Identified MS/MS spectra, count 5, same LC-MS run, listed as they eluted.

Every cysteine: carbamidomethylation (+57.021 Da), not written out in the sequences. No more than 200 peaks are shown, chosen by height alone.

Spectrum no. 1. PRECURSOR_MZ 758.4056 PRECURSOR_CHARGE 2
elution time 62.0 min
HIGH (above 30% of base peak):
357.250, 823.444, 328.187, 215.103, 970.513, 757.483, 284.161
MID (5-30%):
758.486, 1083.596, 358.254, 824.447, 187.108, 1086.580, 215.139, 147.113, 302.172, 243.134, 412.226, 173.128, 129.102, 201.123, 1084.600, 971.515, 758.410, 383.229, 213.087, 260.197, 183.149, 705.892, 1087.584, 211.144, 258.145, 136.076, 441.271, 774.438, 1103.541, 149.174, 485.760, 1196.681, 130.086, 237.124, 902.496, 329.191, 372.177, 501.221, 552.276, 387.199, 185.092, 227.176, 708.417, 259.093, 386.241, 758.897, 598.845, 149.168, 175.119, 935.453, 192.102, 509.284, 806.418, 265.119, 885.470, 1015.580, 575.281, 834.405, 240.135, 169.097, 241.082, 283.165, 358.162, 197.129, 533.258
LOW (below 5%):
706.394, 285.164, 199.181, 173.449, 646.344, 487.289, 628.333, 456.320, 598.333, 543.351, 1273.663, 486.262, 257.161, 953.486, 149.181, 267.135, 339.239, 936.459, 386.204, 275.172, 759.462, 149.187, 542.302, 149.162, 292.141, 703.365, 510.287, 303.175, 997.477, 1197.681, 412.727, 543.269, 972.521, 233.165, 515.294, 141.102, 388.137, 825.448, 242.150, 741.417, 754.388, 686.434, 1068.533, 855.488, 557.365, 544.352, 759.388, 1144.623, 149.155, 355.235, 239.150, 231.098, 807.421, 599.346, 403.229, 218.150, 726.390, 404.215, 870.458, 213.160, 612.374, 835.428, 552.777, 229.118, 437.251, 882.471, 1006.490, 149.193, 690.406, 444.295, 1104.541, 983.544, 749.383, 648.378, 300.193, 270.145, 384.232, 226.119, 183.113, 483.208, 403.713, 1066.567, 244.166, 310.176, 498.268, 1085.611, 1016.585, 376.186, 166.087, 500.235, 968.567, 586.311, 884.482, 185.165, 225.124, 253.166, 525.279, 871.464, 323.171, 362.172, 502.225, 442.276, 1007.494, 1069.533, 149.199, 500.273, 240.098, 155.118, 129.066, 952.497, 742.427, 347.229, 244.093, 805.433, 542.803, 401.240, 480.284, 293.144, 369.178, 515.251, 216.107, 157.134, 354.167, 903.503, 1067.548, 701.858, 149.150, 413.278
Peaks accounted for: 147.11 = y1; 275.17 = y2; 404.22 = y3; 533.26 = y4; 646.34 = y5; 774.44 = y6; 902.50 = y7; 1015.58 = y8; 1144.62 = y9; 1273.66 = y10; 701.86 = y11++; 243.13 = b2; 372.18 = b3; 501.22 = b4; 870.46 = b7; 983.54 = b8; 129.10 = y1-H2O; 130.09 = y1-NH3; 257.16 = y2-H2O; 258.15 = y2-NH3; 386.20 = y3-H2O; 515.25 = y4-H2O; 628.33 = y5-H2O; 884.48 = y7-H2O; 885.47 = y7-NH3; 225.12 = b2-H2O; 354.17 = b3-H2O; 483.21 = b4-H2O; 215.14 = a2; 502.23 = b4 isotope; 871.46 = b7 isotope; 903.50 = y7 isotope; 1016.59 = y8 isotope
Potential peptides:
#1 LEEEIQKIEEQK: good, 90%
Backbone bonds with an ion: 11 of 11
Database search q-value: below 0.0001

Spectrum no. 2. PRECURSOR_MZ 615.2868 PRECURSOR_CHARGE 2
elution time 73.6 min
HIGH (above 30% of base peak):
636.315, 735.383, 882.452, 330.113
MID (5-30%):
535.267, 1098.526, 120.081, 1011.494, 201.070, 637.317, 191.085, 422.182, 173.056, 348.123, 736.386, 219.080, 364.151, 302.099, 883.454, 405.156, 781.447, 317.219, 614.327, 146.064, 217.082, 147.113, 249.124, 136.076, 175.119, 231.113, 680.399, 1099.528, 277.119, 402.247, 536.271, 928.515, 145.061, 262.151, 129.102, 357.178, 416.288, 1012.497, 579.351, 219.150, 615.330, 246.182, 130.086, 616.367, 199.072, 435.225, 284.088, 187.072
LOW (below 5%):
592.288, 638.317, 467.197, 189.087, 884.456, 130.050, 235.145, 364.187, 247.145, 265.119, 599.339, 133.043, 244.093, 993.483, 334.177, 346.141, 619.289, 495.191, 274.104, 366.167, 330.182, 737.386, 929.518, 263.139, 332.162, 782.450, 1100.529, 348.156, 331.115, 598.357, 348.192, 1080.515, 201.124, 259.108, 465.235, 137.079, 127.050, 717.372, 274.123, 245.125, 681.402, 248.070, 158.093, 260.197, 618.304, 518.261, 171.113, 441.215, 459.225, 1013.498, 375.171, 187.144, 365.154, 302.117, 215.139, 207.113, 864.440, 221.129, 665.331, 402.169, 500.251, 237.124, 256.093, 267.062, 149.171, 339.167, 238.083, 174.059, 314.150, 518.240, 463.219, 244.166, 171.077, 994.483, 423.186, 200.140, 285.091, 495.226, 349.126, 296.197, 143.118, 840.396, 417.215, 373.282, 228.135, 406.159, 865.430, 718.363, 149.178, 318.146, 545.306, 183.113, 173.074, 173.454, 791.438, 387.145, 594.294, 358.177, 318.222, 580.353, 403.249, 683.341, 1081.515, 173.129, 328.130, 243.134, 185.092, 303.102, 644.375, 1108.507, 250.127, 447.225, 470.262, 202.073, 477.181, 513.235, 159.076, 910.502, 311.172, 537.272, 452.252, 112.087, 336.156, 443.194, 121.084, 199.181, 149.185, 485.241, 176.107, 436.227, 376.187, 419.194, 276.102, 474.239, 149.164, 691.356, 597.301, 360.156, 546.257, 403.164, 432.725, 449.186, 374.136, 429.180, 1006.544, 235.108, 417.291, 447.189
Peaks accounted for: 175.12 = y1; 262.15 = y2; 422.18 = y3; 535.27 = y4; 636.32 = y5; 735.38 = y6; 882.45 = y7; 1011.49 = y8; 1098.53 = y9; 219.08 = b2; 348.12 = b3; 495.19 = b4; 158.09 = y1-NH3; 245.13 = y2-NH3; 405.16 = y3-NH3; 518.24 = y4-NH3; 618.30 = y5-H2O; 619.29 = y5-NH3; 717.37 = y6-H2O; 718.36 = y6-NH3; 864.44 = y7-H2O; 865.43 = y7-NH3; 432.73 = y7-H2O++; 993.48 = y8-H2O; 1080.52 = y9-H2O; 201.07 = b2-H2O; 330.11 = b3-H2O; 477.18 = b4-H2O; 191.09 = a2; 467.20 = a4; 173.13 = int VT-CO; 183.11 = int VT-H2O; 187.14 = int TL-CO; 189.09 = int SE-CO; 199.07 = int SE-H2O; 201.12 = int VT; 215.14 = int TL; 217.08 = int SE; 219.15 = int FV-CO; 247.15 = int FV; 248.07 = int CS; 249.12 = int EF-CO; 259.11 = int EF-H2O; 274.12 = int LC; 277.12 = int EF; 330.18 = int FVT-H2O; 346.14 = int SEF-H2O; 348.19 = int FVT; 358.18 = int EFV-H2O; 364.15 = int SEF; 375.17 = int TLC; 376.19 = int EFV; 463.22 = int SEFV; 474.24 = int VTLC; 112.09 = Imm-R-NH3; 120.08 = Imm-F; 133.04 = Imm-C(cam); 121.08 = Imm-F isotope; 202.07 = b2-H2O isotope; 250.13 = int EF-CO isotope; 331.12 = b3-H2O isotope; 349.13 = b3 isotope; 365.15 = int SEF isotope; 406.16 = y3-NH3 isotope; 423.19 = y3 isotope; 536.27 = y4 isotope; 537.27 = y4 2nd isotope; 637.32 = y5 isotope; 638.32 = y5 2nd isotope; 736.39 = y6 isotope; 737.39 = y6 2nd isotope; 883.45 = y7 isotope; 884.46 = y7 2nd isotope; 994.48 = y8-H2O isotope; 1012.50 = y8 isotope; 1013.50 = y8 2nd isotope; 1081.52 = y9-H2O isotope; 1099.53 = y9 isotope; 1100.53 = y9 2nd isotope
Potential peptides:
#1 MSEFVTLCSR: firm, 99%
Backbone bonds with an ion: 9 of 9
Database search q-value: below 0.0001

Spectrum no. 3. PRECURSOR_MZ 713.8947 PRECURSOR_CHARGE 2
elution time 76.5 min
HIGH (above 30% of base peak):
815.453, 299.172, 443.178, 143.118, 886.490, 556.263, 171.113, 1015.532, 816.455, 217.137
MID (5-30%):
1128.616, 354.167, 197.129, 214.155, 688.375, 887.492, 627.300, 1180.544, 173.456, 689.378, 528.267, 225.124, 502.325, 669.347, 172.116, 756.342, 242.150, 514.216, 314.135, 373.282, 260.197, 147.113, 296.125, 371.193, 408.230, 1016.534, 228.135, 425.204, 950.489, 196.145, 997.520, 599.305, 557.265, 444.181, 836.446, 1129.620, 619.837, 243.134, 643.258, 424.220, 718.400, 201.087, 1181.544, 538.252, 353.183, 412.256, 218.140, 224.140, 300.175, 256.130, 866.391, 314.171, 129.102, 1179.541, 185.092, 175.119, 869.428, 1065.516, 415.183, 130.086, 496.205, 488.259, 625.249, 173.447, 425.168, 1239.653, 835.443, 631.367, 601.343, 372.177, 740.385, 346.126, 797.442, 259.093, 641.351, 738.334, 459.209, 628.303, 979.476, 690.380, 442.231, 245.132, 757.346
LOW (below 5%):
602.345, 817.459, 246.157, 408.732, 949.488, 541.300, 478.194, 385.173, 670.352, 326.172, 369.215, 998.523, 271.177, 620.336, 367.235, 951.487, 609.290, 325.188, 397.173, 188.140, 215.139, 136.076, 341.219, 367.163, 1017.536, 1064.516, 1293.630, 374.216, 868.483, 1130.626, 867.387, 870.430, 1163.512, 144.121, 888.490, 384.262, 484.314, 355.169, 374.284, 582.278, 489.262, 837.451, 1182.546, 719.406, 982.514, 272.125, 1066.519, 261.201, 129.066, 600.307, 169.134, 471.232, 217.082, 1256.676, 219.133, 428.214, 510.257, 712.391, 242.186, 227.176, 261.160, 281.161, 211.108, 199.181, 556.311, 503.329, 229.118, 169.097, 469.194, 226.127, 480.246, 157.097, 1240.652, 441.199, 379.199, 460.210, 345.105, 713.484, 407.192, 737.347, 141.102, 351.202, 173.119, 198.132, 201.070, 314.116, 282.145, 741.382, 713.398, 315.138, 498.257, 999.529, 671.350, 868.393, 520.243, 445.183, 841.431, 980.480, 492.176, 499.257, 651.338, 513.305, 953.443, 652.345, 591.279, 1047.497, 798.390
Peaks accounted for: 147.11 = y1; 260.20 = y2; 373.28 = y3; 502.33 = y4; 631.37 = y5; 718.40 = y6; 815.45 = y7; 408.23 = y7++; 886.49 = y8; 1015.53 = y9; 1128.62 = y10; 1256.68 = y11; 171.11 = b2; 299.17 = b3; 412.26 = b4; 541.30 = b5; 129.10 = y1-H2O; 130.09 = y1-NH3; 242.19 = y2-H2O; 484.31 = y4-H2O; 797.44 = y7-H2O; 868.48 = y8-H2O; 997.52 = y9-H2O; 1239.65 = y11-NH3; 619.84 = y11-H2O++; 281.16 = b3-H2O; 282.15 = b3-NH3; 143.12 = a2; 271.18 = a3; 384.26 = a4; 513.31 = a5; 141.10 = int AP-CO; 157.10 = int PS-CO; 169.10 = int AP; 185.09 = int PS; 199.18 = int II-CO; 201.09 = int EA; 214.16 = int QL-CO; 215.14 = int LE-CO; 217.08 = int SE; 225.12 = int LE-H2O; 227.18 = int II; 228.14 = int VQ; 242.15 = int QL; 243.13 = int LE; 256.13 = int APS; 259.09 = int EE; 296.13 = int PSE-H2O; 314.14 = int PSE; 314.17 = int LEA; 341.22 = int VQL; 346.13 = int SEE; 353.18 = int QLE-H2O; 354.17 = int EEI-H2O; 371.19 = int QLE; 372.18 = int EEI; 385.17 = int EAPS; 442.23 = int QLEA; 443.18 = int PSEE; 459.21 = int SEEI; 556.26 = int PSEEI; 669.35 = int PSEEII; 144.12 = a2 isotope; 226.13 = int LE-H2O isotope; 261.20 = y2 isotope; 300.18 = b3 isotope; 315.14 = int PSE isotope; 355.17 = int EEI-H2O isotope; 374.28 = y3 isotope; 408.73 = y7++ isotope; 444.18 = int PSEE isotope; 445.18 = int PSEE 2nd isotope; 460.21 = int SEEI isotope; 503.33 = y4 isotope; 557.27 = int PSEEI isotope; 620.34 = y11-H2O++ isotope; 670.35 = int PSEEII isotope; 671.35 = int PSEEII 2nd isotope; 719.41 = y6 isotope; 816.46 = y7 isotope; 817.46 = y7 2nd isotope; 887.49 = y8 isotope; 888.49 = y8 2nd isotope; 998.52 = y9-H2O isotope; 999.53 = y9-H2O 2nd isotope; 1016.53 = y9 isotope; 1017.54 = y9 2nd isotope; 1129.62 = y10 isotope; 1130.63 = y10 2nd isotope; 1240.65 = y11-NH3 isotope
Potential peptides:
#1 AVQLEAPSEEIIK: firm, 99%
Backbone bonds with an ion: 11 of 12
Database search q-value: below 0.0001
Another precursor seems to contribute: MLDDNFSLNQAR (2+, m/z 712.34): 175.12 = y1; 245.13 = b2; 246.16 = y2; 374.22 = y3; 488.26 = y4; 601.34 = y5; 688.38 = y6; 835.44 = y7; 949.49 = y8; 1064.52 = y9; 1179.54 = y10

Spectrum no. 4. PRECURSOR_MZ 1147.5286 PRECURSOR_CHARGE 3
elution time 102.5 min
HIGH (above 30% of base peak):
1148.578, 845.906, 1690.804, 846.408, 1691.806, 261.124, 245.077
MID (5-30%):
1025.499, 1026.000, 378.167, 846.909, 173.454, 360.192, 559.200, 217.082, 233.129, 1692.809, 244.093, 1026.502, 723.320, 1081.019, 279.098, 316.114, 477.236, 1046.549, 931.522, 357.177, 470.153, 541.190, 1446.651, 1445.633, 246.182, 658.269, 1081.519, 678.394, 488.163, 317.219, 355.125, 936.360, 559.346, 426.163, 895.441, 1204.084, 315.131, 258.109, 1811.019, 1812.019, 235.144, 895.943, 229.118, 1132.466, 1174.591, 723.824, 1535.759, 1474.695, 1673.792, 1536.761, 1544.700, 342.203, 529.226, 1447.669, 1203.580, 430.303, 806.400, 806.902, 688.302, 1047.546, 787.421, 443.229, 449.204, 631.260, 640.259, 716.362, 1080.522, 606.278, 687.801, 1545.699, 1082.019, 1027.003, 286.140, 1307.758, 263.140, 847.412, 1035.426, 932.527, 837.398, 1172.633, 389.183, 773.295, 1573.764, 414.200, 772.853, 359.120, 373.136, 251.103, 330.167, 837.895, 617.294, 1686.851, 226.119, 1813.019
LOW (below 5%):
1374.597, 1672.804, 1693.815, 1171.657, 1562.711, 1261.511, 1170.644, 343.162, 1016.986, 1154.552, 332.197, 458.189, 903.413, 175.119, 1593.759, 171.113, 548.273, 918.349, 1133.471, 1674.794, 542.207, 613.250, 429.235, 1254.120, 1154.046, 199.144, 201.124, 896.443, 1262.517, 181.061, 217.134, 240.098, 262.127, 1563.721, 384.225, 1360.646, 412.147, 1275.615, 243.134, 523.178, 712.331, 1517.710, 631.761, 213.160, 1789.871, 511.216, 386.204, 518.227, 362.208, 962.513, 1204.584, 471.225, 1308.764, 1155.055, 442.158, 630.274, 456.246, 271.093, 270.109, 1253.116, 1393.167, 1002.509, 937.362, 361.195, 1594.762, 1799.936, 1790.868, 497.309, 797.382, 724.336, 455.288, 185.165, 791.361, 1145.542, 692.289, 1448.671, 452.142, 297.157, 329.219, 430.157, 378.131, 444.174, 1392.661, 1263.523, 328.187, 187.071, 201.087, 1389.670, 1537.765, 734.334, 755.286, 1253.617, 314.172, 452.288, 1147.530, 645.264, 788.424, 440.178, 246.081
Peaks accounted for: 246.18 = y2; 317.22 = y3; 430.30 = y4; 559.35 = y5; 931.52 = y8; 1046.55 = y9; 1275.62 = y11; 1389.67 = y12; 1593.76 = y14; 797.38 = y14++; 1690.80 = y15; 845.91 = y15++; 1789.87 = y16; 895.44 = y16++; 1025.50 = y18++; 1154.05 = y20++; 1203.58 = y21++; 1253.12 = y22++; 245.08 = b2; 316.11 = b3; 373.14 = b4; 488.16 = b5; 559.20 = b6; 658.27 = b7; 773.30 = b8; 936.36 = b9; 1035.43 = b10; 1672.80 = y15-H2O; 1673.79 = y15-NH3; 837.40 = y15-NH3++; 1016.99 = y18-NH3++; 1080.52 = y19-H2O++; 1081.02 = y19-NH3++; 1145.54 = y20-NH3++; 355.13 = b4-H2O; 470.15 = b5-H2O; 541.19 = b6-H2O; 640.26 = b7-H2O; 755.29 = b8-H2O; 918.35 = b9-H2O; 217.08 = a2; 630.27 = a7; 1147.53 = prec+++; 171.11 = int AV; 187.07 = int DA; 199.14 = int VV; 201.09 = int EA; 201.12 = int VE-CO; 226.12 = int QP; 229.12 = int VE; 233.13 = int PY-CO; 235.14 = int YV-CO; 240.10 = int EQ-H2O; 243.13 = int EL; 244.09 = int AGD; 251.10 = int DY-CO; 258.11 = int EQ; 261.12 = int PY; 263.14 = int YV; 279.10 = int DY; 286.14 = int DAV; 314.17 = int ELA; 315.13 = int AGDA; 328.19 = int VVE; 343.16 = int GDAV; 357.18 = int VEQ; 360.19 = int PYV; 362.21 = int YVV; 378.17 = int VDY; 389.18 = int QPY; 449.20 = int AVDY; 456.25 = int VVEQ; 477.24 = int VDYV; 518.23 = int EQPY; 645.26 = int PFGNND; 246.08 = b2 isotope; 262.13 = int PY isotope; 361.20 = int PYV isotope; 837.90 = y15-NH3++ isotope; 846.41 = y15++ isotope; 846.91 = y15++ 2nd isotope; 847.41 = y15++ 3rd isotope; 895.94 = y16++ isotope; 896.44 = y16++ 2nd isotope; 932.53 = y8 isotope; 937.36 = b9 isotope; 1026.00 = y18++ isotope; 1026.50 = y18++ 2nd isotope; 1027.00 = y18++ 3rd isotope; 1047.55 = y9 isotope; 1081.52 = y19-NH3++ isotope; 1082.02 = y19-NH3++ 2nd isotope; 1154.55 = y20++ isotope; 1155.06 = y20++ 2nd isotope; 1204.08 = y21++ isotope; 1204.58 = y21++ 2nd isotope; 1253.62 = y22++ isotope; 1254.12 = y22++ 2nd isotope; 1594.76 = y14 isotope; 1674.79 = y15-NH3 isotope; 1691.81 = y15 isotope; 1692.81 = y15 2nd isotope; 1693.82 = y15 3rd isotope; 1790.87 = y16 isotope
Potential peptides:
#1 DEAGDAVDYVVEQPYVPFGNNDDRTDELAVK: firm, 99%
Backbone bonds with an ion: 22 of 30
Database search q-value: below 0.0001

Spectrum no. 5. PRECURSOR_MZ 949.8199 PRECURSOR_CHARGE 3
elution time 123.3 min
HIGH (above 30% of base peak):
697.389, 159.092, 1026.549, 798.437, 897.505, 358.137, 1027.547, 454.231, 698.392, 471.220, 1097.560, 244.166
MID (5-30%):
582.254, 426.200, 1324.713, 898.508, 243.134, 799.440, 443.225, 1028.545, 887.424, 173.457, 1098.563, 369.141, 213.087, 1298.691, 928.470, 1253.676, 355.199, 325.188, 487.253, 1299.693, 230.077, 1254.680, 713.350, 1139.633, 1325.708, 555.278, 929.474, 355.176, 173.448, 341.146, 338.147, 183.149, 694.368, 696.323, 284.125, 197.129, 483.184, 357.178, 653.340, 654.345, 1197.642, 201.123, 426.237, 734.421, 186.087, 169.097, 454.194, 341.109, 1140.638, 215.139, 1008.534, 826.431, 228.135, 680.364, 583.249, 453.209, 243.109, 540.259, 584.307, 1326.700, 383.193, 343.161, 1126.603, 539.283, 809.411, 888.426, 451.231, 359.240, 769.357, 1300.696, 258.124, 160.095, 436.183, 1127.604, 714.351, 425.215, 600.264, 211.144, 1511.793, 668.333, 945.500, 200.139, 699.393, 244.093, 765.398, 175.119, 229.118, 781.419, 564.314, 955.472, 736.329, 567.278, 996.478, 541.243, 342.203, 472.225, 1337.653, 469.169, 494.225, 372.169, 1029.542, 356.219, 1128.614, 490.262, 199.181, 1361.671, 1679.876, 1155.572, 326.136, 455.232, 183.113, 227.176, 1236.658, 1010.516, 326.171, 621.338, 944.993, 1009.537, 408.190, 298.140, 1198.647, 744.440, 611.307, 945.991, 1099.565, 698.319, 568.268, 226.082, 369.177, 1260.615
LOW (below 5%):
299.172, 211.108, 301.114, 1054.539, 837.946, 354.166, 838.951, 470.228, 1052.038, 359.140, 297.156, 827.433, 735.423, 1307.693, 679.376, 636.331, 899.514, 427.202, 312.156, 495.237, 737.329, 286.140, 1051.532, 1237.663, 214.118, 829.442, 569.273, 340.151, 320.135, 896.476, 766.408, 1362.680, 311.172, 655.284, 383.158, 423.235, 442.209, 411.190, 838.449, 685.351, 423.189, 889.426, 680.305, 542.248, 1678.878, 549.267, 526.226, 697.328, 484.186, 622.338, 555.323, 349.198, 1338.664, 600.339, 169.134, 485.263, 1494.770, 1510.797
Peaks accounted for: 244.17 = y2; 487.25 = y4; 600.34 = y5; 697.39 = y6; 349.20 = y6++; 798.44 = y7; 897.51 = y8; 1026.55 = y9; 1139.63 = y10; 1253.68 = y11; 1324.71 = y12; 1510.80 = y13; 1678.88 = y15; 243.11 = b3; 358.14 = b4; 471.22 = b5; 584.31 = b6; 713.35 = b7; 826.43 = b8; 955.47 = b9; 1054.54 = b10; 1337.65 = b13; 355.20 = y3-H2O; 470.23 = y4-NH3; 679.38 = y6-H2O; 680.36 = y6-NH3; 1008.53 = y9-H2O; 1236.66 = y11-NH3; 1307.69 = y12-NH3; 226.08 = b3-NH3; 341.11 = b4-NH3; 453.21 = b5-H2O; 454.19 = b5-NH3; 567.28 = b6-NH3; 696.32 = b7-NH3; 809.41 = b8-NH3; 443.23 = a5; 685.35 = a7; 169.10 = int PA; 183.11 = int VT-H2O; 183.15 = int PL-CO; 186.09 = int AN; 199.18 = int II-CO; 200.14 = int NL-CO; 201.12 = int VT; 211.14 = int PL; 213.09 = int DP; 215.14 = int IE-CO; 227.18 = int II; 228.14 = int NL; 229.12 = int DI; 230.08 = int ND; 243.13 = int IE; 244.09 = int NE; 258.12 = int AW; 284.13 = int DPA; 299.17 = int ANL; 301.11 = int AND; 312.16 = int VDP; 325.19 = int PLN; 341.15 = int NEP; 342.20 = int DII; 343.16 = int NDI; 355.18 = int PAW; 356.22 = int IIE; 357.18 = int NLE; 372.17 = int WAN; 383.19 = int VDPA; 426.24 = int TPLN; 454.23 = int PLNE; 485.26 = int IEIE; 540.26 = int PAWAN; 653.34 = int PAWANL; 159.09 = Imm-W; 160.10 = Imm-W isotope; 359.14 = b4 isotope; 455.23 = int PLNE isotope; 472.23 = b5 isotope; 697.33 = b7-NH3 isotope; 698.39 = y6 isotope; 699.39 = y6 2nd isotope; 714.35 = b7 isotope; 799.44 = y7 isotope; 827.43 = b8 isotope; 898.51 = y8 isotope; 899.51 = y8 2nd isotope; 1009.54 = y9-H2O isotope; 1027.55 = y9 isotope; 1028.55 = y9 2nd isotope; 1029.54 = y9 3rd isotope; 1140.64 = y10 isotope; 1237.66 = y11-NH3 isotope; 1254.68 = y11 isotope; 1325.71 = y12 isotope; 1326.70 = y12 2nd isotope; 1338.66 = b13 isotope; 1679.88 = y15 isotope
Potential peptides:
#1 GANDIIEIEVDPAWANLEVTPLNEPK: firm, 99%
Backbone bonds with an ion: 20 of 25
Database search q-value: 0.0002

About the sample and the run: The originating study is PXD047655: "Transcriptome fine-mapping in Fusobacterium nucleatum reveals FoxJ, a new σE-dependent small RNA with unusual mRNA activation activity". Taxonomy: Fusobacterium nucleatum subsp. nucleatum ATCC 23726. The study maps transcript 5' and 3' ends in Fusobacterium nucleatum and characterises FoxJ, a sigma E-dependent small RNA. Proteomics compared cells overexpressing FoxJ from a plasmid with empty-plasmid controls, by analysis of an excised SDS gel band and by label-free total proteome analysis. Sample details: strain: ATCC 23726; material: cells; genome: NZ_CP028109.1. Protease for the digest: trypsin. Instrument used: Orbitrap Fusion. Fragmentation used: HCD.